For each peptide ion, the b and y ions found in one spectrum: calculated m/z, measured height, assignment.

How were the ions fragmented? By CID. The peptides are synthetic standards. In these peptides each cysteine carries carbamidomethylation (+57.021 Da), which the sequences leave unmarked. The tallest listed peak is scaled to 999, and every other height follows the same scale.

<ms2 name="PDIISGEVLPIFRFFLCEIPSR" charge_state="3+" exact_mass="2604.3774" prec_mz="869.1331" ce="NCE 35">
<productMz>326.171 439.255 472.288 526.287 601.330 712.351 719.409 736.379 761.361 792.921 811.420 841.448 897.990 923.019 924.504 947.524 1003.034 1012.045 1040.556 1067.556 1084.072 1124.098 1140.614 1197.156 1254.670</productMz>
<rel_int>80 40 20 30 10 40 10 20 20 40 50 370 230 10 60 220 20 120 480 20 999 10 420 160 50</rel_int>
<ann>"b3" "b4" "y4" "b5" "y5" "b7" "b13(2+)" "y11(2+)" "y6" "y12(2+)" "b8" "y13(2+)" "y14(2+)" "b16(2+)" "b9" "y15(2+)" "b17(2+)" "y16(2+)" "y17(2+)" "b18(2+)" "y18(2+)" "b19(2+)" "y19(2+)" "y20(2+)" "y21(2+)"</ann>
</ms2>

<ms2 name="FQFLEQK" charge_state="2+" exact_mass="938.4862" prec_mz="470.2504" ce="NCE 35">
<productMz>259.153 275.171 276.134 396.716 404.214 423.203 517.298 536.287 664.366 665.329 792.425 793.388</productMz>
<rel_int>100 40 430 20 50 70 110 30 999 240 30 30</rel_int>
<ann>"y4(2+)" "y2" "b2" "y6(2+)" "y3" "b3" "y4" "b4" "y5" "b5" "y6" "b6"</ann>
</ms2>

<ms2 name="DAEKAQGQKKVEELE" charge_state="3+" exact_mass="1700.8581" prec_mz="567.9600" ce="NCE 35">
<productMz>187.071 261.145 519.230 530.288 542.791 592.325 629.836 643.305 656.846 693.883 721.368 746.393 758.404 777.910</productMz>
<rel_int>53 79 394 368 26 53 184 53 158 237 421 26 263 999</rel_int>
<ann>"b2" "y2" "y4" "y9(2+)" "b10(2+)" "b11(2+)" "y11(2+)" "b6" "b12(2+)" "y12(2+)" "b13(2+)" "y6" "y13(2+)" "b14(2+)"</ann>
</ms2>

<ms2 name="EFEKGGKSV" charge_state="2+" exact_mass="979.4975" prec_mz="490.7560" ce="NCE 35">
<productMz>205.118 224.132 267.632 277.118 288.179 296.142 324.653 333.213 352.701 388.701 390.235 406.161 426.235 432.217 447.256 534.256 575.351 591.277 648.299 704.394 776.394 851.462 863.426</productMz>
<rel_int>460 10 10 90 100 30 10 70 30 170 180 120 360 999 539 30 240 30 30 380 490 40 50</rel_int>
<ann>"y2" "y5(2+)" "b4(2+)" "b2" "y6(2+)" "b5(2+)" "b6(2+)" "y3" "y7(2+)" "b7(2+)" "y4" "b3" "y8(2+)" "b8(2+)" "y5" "b4" "y6" "b5" "b6" "y7" "b7" "y8" "b8"</ann>
</ms2>

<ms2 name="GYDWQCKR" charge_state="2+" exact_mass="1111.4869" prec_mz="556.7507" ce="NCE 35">
<productMz>175.119 221.092 303.214 336.119 389.195 446.708 463.245 522.198 528.240 591.303 650.257 777.382 810.288 892.409 938.383</productMz>
<rel_int>50 90 60 130 999 769 350 60 130 400 30 330 30 320 20</rel_int>
<ann>"y1" "b2" "y2" "b3" "y5(2+)" "y6(2+)" "y3" "b4" "y7(2+)" "y4" "b5" "y5" "b6" "y6" "b7"</ann>
</ms2>

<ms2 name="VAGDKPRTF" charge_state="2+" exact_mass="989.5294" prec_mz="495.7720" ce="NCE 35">
<productMz>166.086 171.113 228.134 267.134 324.695 343.161 362.709 382.208 410.719 413.233 423.235 446.238 471.256 520.288 648.383 724.410 763.410 820.431 891.468</productMz>
<rel_int>10 90 30 20 130 200 40 60 769 100 20 999 50 659 300 20 40 270 30</rel_int>
<ann>"y1" "b2" "b3" "y2" "y5(2+)" "b4" "b7(2+)" "y6(2+)" "y7(2+)" "b8(2+)" "y3" "y8(2+)" "b5" "y4" "y5" "b7" "y6" "y7" "y8"</ann>
</ms2>

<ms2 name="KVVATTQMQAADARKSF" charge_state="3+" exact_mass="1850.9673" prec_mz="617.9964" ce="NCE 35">
<productMz>228.171 304.679 327.239 381.213 398.276 497.259 499.324 529.787 537.314 562.779 565.305 600.372 608.352 677.333 723.378 728.430 736.388 763.375 794.416 800.435 812.909 843.951 859.471 862.443 865.453 993.511</productMz>
<rel_int>10 30 10 10 30 10 20 30 20 50 100 110 80 50 50 170 10 320 50 50 999 20 20 749 50 30</rel_int>
<ann>"b2" "y5(2+)" "b3" "y3" "b4" "y9(2+)" "b5" "b10(2+)" "y4" "y10(2+)" "b11(2+)" "b6" "y5" "y12(2+)" "y6" "b7" "b14(2+)" "y14(2+)" "y7" "b15(2+)" "y15(2+)" "b16(2+)" "b8" "y16(2+)" "y8" "y9"</ann>
</ms2>

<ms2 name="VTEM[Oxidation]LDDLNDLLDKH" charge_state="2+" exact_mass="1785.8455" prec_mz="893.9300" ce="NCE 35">
<productMz>284.172 399.199 477.201 512.283 590.285 625.367 655.833 705.312 729.351 740.394 793.872 816.395 820.339 844.396 854.437 933.423 967.521 1047.466 1082.548 1162.493 1197.575 1275.577 1310.659 1388.661 1457.694 1503.688 1631.783</productMz>
<rel_int>200 200 133 266 133 599 67 400 599 266 466 133 533 333 666 133 932 133 999 333 866 200 466 133 67 333 200</rel_int>
<ann>"y2" "y3" "b4" "y4" "b5" "y5" "y11(2+)" "b6" "y12(2+)" "y6" "y13(2+)" "b14(2+)" "b7" "y14(2+)" "y7" "b8" "y8" "b9" "y9" "b10" "y10" "b11" "y11" "b12" "y12" "b13" "b14"</ann>
</ms2>

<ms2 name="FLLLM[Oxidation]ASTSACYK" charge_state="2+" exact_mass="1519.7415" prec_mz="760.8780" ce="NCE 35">
<productMz>261.160 310.176 374.244 408.681 470.207 487.328 517.718 541.244 574.260 628.276 630.802 634.363 705.400 729.324 792.432 816.356 887.393 893.480 980.512 1034.428 1051.549 1147.512 1211.580 1260.596 1374.643</productMz>
<rel_int>120 50 210 30 160 80 40 200 120 200 330 140 210 999 80 300 420 60 60 470 40 250 60 100 60</rel_int>
<ann>"b2" "y2" "b3" "y7(2+)" "y3" "b4" "y9(2+)" "y4" "y10(2+)" "y5" "y11(2+)" "b5" "b6" "y6" "b7" "y7" "y8" "b8" "b9" "y9" "b10" "y10" "b11" "y11" "b12"</ann>
</ms2>

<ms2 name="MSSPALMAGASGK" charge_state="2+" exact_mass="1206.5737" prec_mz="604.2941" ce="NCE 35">
<productMz>219.080 291.166 306.112 362.203 403.165 419.225 451.742 474.202 490.262 495.258 538.774 587.286 621.302 718.326 734.387 789.363 805.424 846.385 902.476 917.422 989.508 1004.454 1061.475 1076.541</productMz>
<rel_int>128 85 128 64 42 234 489 64 361 957 64 255 404 106 361 85 85 64 999 64 468 42 42 191</rel_int>
<ann>"b2" "y3" "b3" "y4" "b4" "y5" "y10(2+)" "b5" "y6" "y11(2+)" "y12(2+)" "b6" "y7" "b7" "y8" "b8" "y9" "b9" "y10" "b10" "y11" "b11" "b12" "y12"</ann>
</ms2>